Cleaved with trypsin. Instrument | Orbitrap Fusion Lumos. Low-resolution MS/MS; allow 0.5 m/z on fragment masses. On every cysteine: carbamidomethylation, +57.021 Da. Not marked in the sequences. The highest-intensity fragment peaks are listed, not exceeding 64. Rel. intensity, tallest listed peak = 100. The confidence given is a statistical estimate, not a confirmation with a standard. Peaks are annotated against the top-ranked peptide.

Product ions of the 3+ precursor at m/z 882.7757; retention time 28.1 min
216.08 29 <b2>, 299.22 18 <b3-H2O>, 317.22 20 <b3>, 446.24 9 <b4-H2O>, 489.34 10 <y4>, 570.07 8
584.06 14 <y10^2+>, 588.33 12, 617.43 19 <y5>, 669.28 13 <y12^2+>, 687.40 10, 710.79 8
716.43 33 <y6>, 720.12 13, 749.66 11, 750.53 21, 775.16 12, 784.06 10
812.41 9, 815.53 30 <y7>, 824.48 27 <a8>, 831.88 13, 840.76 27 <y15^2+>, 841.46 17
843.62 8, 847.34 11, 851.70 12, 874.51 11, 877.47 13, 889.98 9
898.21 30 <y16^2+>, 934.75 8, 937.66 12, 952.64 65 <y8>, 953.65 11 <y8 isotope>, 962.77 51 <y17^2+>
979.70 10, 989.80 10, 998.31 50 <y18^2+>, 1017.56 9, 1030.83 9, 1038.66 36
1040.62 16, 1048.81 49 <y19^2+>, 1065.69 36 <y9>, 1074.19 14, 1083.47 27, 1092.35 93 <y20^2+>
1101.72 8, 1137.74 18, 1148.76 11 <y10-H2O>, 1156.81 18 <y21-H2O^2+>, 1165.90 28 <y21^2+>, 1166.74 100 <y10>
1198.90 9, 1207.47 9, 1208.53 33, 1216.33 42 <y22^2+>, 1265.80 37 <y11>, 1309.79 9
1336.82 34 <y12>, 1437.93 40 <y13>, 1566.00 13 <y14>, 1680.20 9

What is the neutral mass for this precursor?
The calculation (m/z − 1.00728) × 3 returns 2645.305 Da.

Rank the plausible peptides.
SQTFSTAEDNQTAVTIHVVQGERK, 99%

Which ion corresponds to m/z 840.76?
Peak at m/z 840.76, assigned y15^2+: the last 15 residues (NQTAVTIHVVQGERK), charge 2+.